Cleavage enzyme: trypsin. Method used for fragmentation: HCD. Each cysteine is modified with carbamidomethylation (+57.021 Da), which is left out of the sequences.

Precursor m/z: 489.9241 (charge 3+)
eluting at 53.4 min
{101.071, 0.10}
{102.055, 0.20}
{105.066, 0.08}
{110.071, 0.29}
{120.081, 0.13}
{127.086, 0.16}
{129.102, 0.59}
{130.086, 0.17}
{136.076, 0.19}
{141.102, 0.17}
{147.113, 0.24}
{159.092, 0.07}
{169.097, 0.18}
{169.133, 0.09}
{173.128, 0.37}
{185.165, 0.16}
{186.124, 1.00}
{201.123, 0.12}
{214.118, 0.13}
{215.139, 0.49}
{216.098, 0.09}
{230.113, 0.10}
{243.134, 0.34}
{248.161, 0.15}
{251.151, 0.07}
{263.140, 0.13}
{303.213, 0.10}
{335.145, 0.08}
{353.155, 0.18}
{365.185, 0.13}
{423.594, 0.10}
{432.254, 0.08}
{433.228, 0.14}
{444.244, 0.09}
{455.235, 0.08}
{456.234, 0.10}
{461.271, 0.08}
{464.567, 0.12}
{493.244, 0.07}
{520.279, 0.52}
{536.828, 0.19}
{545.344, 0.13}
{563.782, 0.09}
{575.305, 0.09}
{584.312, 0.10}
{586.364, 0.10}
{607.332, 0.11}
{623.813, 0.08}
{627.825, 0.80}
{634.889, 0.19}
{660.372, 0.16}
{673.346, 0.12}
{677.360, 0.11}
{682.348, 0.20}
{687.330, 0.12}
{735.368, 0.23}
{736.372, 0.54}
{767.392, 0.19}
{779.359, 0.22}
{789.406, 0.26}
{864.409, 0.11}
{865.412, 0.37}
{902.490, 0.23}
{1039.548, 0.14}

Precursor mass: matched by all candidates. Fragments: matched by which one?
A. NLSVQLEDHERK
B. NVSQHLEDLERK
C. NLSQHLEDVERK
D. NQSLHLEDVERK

Choice B, NVSQHLEDLERK. Matches (b and y ions) = 4 for A, 13 for B, 4 for C and 4 for D.

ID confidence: 0.99
Annotated peaks:
m/z 147.113: y1
m/z 303.213: y2
m/z 432.254: y3
m/z 545.344: y4
m/z 660.372: y5
m/z 789.406: y6
m/z 902.490: y7
m/z 1039.548: y8
m/z 520.279: y8^2
m/z 584.312: y9^2
m/z 627.825: y10^2
m/z 677.360: y11^2
m/z 214.118: b2
m/z 129.102: y1-H2O
m/z 130.086: y1-NH3
m/z 575.305: y9-H2O^2
m/z 186.124: a2
m/z 335.145: internal SQH-H2O
m/z 353.155: internal SQH
m/z 101.071: imm Q
m/z 102.055: imm E
m/z 110.071: imm H
Looks chimeric with: LEELQSMK [z=2] - b2 243.134, y3 365.185, y4 493.244, y6 735.368, y7 864.409